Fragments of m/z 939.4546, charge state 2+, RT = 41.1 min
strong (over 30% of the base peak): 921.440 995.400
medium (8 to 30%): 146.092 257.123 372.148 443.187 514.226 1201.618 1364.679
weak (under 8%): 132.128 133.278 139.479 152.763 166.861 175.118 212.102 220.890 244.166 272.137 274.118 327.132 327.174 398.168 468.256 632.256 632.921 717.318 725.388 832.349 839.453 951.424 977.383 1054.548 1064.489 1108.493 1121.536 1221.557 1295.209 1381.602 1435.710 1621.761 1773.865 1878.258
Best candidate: [+57.0215]-AQDAAYFDTLGTVHSPK
Conf.: 70%
Measured neutral mass: 1876.895 Da
Fragment annotation: {"257.123": "b2", "1201.618": "y11", "443.187": "b4", "372.148": "b3", "1364.679": "y12", "514.226": "b5", "725.388": "y7", "1435.710": "y13", "1621.761": "y15", "244.166": "y2", "468.256": "y4", "1054.548": "y10"}

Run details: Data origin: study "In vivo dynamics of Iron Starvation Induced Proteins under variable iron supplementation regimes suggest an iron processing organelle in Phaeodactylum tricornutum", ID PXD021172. Source species: Phaeodactylum tricornutum. Proteins were proteolysed with trypsin. MS instrument: Q Exactive Plus.